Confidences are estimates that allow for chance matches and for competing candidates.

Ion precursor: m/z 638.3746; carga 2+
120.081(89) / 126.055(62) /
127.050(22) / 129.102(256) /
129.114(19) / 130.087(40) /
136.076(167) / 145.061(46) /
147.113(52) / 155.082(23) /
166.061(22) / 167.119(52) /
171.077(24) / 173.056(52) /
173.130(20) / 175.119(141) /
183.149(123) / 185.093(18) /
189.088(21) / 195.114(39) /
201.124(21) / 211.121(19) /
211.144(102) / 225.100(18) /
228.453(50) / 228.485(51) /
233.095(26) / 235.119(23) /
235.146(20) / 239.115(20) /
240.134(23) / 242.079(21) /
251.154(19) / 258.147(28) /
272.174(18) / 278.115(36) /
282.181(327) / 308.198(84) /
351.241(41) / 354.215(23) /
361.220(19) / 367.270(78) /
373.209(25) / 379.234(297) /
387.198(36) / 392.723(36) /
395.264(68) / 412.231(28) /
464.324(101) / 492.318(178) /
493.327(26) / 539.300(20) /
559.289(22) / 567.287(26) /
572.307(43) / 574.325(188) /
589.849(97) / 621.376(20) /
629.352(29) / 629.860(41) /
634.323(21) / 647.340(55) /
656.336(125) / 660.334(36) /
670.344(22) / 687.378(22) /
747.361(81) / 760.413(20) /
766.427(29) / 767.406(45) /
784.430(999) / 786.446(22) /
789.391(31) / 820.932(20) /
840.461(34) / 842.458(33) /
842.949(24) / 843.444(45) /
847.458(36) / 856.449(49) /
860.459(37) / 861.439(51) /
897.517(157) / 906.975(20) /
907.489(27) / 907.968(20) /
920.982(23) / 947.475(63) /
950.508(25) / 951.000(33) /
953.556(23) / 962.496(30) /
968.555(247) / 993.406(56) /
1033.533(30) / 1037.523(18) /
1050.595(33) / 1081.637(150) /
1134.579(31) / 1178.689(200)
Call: PPLAIPSARPEK, 0.99
Modified residues: none; Molecular formula: C58H98N16O16; Monoisotopic mass: 1274.7347 Da; Explained intensity: 59%; Backbone bonds with an ion: 8 of 11; Source protein: Zinc finger CCCH domain-containing protein 14 (ZC3H14, Q6PJT7); Precursor neutral mass: 1274.735 Da; Cleavage: one end was not made by the enzyme; Residues the ladder does not order: S7-R9, P10-E11
Interpreted peaks:
  129.102 y1-H2O
  129.114 immonium R
  130.087 y1-NH3
  147.113 y1
  167.119 a2
  183.149 int PL-CO
  185.093 int PS
  195.114 b2
  211.144 int PL
  258.147 y2-H2O
  282.181 int PLA
  308.198 b3
  351.241 a4
  361.220 b4-H2O
  373.209 y3
  379.234 b4
  392.723 y7++
  395.264 int PLAI
  412.231 int PSAR
  464.324 a5
  492.318 b5
  589.849 y11++
  629.860 precursor-NH3++
  687.378 y6
  766.427 y7-H2O
  767.406 y7-NH3
  784.430 y7
  897.517 y8
  968.555 y9
  1081.637 y10
  1178.689 y11

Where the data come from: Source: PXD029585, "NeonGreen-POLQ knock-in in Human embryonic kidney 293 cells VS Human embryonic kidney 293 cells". This one is from Homo sapiens. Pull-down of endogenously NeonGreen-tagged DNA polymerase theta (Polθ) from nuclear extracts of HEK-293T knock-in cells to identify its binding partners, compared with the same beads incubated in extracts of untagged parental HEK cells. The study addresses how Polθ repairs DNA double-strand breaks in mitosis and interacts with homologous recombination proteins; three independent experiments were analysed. Recorded for this sample: strain: HEK-293T; material: nuclear extract; extract: mNeonGreen-Trap immunoprecipitation. Proteolytic enzyme: trypsin. Fragment spectra were generated by HCD and measured on Orbitrap Exploris 480.